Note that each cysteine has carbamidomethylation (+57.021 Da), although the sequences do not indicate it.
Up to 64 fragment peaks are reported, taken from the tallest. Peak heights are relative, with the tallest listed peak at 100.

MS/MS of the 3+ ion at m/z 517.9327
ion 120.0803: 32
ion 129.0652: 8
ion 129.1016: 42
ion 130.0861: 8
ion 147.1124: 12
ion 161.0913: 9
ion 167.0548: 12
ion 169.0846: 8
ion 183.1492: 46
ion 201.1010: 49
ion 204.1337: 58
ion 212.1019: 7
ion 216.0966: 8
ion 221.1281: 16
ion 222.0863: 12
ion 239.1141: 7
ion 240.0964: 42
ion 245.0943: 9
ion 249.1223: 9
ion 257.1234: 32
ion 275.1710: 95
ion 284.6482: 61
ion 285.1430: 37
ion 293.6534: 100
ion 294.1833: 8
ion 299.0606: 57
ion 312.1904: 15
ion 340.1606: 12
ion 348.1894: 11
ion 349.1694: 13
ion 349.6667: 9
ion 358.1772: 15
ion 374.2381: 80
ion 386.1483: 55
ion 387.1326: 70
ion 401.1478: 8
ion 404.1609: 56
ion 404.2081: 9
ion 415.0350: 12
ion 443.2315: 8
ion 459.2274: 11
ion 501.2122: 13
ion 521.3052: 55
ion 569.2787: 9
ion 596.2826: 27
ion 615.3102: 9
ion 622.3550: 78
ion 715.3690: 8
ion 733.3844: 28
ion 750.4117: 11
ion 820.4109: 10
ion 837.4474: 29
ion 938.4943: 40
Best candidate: QQM(+15.99)PITSQTFVAGK
Match probability: 0.99
Other possibilities: none in contention
PTMs: oxidation on M3; Chemical formula: C67H110N18O22S; Theoretical neutral mass: 1550.7763 Da; Cleavages seen: 12 of 13; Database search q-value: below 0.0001; Precursor neutral mass: 1550.776 Da; Order not shown by the fragments: none
Matched peaks:
147.11: y1
204.13: y2
275.17: y3
374.24: y4
521.31: y5
622.36: y6
750.41: y7
837.45: y8
938.49: y9
257.12: b2
404.16: b3
501.21: b4
129.10: y1-H2O
130.09: y1-NH3
733.38: y7-NH3
820.41: y8-NH3
239.11: b2-H2O
240.10: b2-NH3
340.16: b3-CH4SO
386.15: b3-H2O
387.13: b3-NH3
596.28: b5-H2O
129.07: int. AG
216.10: int. SQ
221.13: int. TF-CO
245.09: int. M(+15.99)P
249.12: int. TF
294.18: int. PIT-H2O
312.19: int. PIT
348.19: int. TFV
358.18: int. M(+15.99)PI
459.23: int. M(+15.99)PIT
120.08: immonium F

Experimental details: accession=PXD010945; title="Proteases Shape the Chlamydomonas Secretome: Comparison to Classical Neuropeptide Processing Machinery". The biological material was derived from Chlamydomonas reinhardtii. The sample: material: soluble secretome of mating gametes; extract: SDS-PAGE gel slice, tryptic digest. Protease for the digest: trypsin. The peptides were measured on Orbitrap Fusion.